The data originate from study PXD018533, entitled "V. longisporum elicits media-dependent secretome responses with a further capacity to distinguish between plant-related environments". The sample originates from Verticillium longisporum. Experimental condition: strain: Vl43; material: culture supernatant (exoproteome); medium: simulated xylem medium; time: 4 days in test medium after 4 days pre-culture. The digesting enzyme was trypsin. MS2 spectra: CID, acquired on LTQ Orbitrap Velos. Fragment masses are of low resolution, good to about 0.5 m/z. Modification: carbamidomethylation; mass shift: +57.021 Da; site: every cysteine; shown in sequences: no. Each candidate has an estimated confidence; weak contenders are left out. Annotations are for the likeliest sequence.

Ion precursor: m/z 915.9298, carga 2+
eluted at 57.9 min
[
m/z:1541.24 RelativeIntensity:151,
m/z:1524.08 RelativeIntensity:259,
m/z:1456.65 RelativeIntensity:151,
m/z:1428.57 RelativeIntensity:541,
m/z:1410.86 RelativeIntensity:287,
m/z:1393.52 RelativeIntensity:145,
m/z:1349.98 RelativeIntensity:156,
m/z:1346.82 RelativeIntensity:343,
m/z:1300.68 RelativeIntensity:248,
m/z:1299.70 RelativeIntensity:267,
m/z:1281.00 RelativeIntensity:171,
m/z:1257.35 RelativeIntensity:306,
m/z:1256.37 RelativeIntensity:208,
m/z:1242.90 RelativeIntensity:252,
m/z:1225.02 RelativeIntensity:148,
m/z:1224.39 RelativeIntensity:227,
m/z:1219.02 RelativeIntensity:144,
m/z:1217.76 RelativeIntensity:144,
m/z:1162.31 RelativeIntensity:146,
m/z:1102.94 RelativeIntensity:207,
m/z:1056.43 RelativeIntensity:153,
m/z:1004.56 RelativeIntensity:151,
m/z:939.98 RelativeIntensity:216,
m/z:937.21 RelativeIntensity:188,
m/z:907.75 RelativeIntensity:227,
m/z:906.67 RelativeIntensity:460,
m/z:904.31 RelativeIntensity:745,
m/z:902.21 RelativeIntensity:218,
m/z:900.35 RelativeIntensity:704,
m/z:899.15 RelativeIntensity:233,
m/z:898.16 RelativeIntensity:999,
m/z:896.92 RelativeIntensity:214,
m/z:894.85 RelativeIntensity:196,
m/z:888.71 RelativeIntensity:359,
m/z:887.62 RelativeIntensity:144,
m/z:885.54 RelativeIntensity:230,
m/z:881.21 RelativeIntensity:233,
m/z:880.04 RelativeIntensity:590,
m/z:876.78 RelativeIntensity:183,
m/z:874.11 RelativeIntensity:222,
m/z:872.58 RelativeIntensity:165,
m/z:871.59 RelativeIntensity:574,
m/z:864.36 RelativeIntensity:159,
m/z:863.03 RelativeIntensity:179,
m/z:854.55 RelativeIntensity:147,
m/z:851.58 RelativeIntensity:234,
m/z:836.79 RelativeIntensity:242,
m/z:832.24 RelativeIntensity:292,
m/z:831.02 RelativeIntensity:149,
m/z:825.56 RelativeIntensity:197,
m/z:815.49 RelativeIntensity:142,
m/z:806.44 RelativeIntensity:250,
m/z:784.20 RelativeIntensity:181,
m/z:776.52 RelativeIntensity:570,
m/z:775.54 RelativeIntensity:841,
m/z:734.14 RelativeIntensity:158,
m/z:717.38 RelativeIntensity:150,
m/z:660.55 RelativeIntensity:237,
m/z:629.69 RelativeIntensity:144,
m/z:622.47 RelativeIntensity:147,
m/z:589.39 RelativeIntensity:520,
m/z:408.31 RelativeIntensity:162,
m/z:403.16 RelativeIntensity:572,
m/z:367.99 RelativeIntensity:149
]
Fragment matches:
403.16: y3
589.39: y4
660.55: y5
775.54: y6
888.71: y7
1102.94: y9
1217.76: y10
1346.82: y11
851.58: y14^2+
1242.90: b11
1428.57: b12
1410.86: b12-H2O
906.67: precursor-H2O^2+
Call: EQQVEDDVLDAWIDR
Reliability: almost certain, 99%
Calculated mass: 1829.8432 Da
Precursor mass error: +1.0 ppm
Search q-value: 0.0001
Measured neutral mass: 1829.845 Da